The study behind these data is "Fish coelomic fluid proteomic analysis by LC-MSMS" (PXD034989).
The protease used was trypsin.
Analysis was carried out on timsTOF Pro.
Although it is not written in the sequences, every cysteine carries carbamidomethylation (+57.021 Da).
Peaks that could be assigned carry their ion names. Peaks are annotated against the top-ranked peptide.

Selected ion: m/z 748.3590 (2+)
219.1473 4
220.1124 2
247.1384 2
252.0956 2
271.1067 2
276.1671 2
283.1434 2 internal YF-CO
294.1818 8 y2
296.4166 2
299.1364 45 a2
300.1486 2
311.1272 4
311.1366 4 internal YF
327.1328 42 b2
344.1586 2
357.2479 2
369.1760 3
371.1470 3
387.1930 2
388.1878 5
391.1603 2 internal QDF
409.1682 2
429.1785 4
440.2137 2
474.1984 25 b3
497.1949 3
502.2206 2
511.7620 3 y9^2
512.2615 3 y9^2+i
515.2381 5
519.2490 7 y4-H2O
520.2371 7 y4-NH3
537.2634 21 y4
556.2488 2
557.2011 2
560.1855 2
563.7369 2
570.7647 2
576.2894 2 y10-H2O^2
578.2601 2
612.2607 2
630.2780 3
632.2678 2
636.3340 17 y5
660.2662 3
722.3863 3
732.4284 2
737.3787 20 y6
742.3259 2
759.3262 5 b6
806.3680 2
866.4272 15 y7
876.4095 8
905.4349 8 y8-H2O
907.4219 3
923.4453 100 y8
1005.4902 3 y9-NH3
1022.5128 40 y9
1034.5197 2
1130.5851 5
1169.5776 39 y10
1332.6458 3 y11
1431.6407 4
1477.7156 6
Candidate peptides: {"YYFVGETVQDFK": "99%"}
Mods: none; Molecular formula: C72H98N14O21; Theoretical neutral mass: 1494.7031 Da; Precursor mass error: +0.2 ppm; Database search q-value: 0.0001; Precursor neutral mass: 1494.703 Da